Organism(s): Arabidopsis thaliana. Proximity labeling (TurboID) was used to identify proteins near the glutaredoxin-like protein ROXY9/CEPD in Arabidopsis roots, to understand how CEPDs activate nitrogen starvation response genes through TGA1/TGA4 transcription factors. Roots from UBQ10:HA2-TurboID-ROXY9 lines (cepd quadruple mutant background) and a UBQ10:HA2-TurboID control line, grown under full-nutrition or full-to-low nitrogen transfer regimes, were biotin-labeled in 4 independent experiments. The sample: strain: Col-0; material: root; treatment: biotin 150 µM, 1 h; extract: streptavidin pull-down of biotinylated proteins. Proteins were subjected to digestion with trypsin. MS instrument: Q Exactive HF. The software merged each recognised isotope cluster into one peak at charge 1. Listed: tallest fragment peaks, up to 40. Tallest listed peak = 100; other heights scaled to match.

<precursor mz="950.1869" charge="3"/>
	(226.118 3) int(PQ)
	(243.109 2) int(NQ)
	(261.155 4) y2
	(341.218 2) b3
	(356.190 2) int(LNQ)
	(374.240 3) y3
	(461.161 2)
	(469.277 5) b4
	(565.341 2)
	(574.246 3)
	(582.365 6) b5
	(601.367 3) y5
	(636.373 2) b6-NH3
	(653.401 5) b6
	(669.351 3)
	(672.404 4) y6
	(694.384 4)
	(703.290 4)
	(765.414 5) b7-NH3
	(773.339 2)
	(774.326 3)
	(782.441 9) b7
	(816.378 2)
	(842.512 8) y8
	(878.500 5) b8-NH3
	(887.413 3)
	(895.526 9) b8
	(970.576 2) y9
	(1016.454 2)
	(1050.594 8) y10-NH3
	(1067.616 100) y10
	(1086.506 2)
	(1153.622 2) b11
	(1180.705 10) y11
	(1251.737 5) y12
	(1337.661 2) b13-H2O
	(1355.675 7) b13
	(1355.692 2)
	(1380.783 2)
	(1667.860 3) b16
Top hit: LLNQLAEIGNSSDLQALPQGLANLLNK via the M+1 peak - 0.50 or LLNQLAEIGNSSDLQ[Deamidated]ALPQGLANLLNK - 0.40
The extra dalton could be deamidation or an isotope peak.